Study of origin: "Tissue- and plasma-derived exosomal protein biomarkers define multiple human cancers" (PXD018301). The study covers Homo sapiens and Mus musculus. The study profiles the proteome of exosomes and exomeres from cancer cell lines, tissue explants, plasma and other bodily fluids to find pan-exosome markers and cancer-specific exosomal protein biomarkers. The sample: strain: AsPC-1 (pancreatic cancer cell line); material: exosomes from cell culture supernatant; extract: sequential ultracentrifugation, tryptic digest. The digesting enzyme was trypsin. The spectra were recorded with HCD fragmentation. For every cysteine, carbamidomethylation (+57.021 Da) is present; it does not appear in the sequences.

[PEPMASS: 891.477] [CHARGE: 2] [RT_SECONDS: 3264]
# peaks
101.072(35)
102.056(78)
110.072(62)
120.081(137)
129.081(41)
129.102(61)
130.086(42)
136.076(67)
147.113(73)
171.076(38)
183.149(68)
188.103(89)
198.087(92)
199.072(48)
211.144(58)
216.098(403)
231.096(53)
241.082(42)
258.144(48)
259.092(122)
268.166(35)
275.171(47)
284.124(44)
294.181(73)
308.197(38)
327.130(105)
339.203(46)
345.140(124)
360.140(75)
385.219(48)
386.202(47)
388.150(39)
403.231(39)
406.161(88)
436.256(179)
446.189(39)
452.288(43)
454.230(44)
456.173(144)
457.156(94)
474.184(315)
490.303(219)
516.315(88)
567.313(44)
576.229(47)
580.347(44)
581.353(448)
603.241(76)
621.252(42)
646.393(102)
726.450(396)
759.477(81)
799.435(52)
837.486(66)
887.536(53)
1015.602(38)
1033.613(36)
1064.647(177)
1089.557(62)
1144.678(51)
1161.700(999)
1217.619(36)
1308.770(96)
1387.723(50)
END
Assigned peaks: Imm-Q (101.072), Imm-E (102.056), Imm-F (120.081), y1-H2O (129.102), y1-NH3 (130.086), y1 (147.113), int(PL-CO) (183.149), a2 (188.103), b2-H2O (198.087), b2-NH3 (199.072), int(PL) (211.144), b2 (216.098), int(TE) (231.096), int(EE-H2O) (241.082), y2-NH3 (258.144), int(EE) (259.092), y2 (275.171), int(PPL) (308.197), b3-H2O (327.130), int(PLQ) (339.203), b3 (345.140), int(TEE) (360.140), y3-H2O (385.219), y3-NH3 (386.202), int(EEF-H2O) (388.150), y3 (403.231), int(EEF) (406.161), int(PPLQ) (436.256), a4 (446.189), int(LQPI) (452.288), b4-H2O (456.173), b4-NH3 (457.156), b4 (474.184), y4 (516.315), int(PILQQ) (580.347), y10^2 (581.353), b5-H2O (603.241), b5 (621.252), int(PPLQPI) (646.393), y6 (726.450), y7-NH3 (837.486), y9 (1064.647), y10-NH3 (1144.678), y10 (1161.700), y11 (1308.770)
Likeliest peptide: NTEEFPPLQPILQQK
Confidence: 0.99
Mods: none | Bonds covered: 10 of 14 | Protein's organism: Mus musculus | Measured neutral mass: 1780.939 Da | Order not fixed by the main ion series: N1-T2, P7-Q9, P10-I11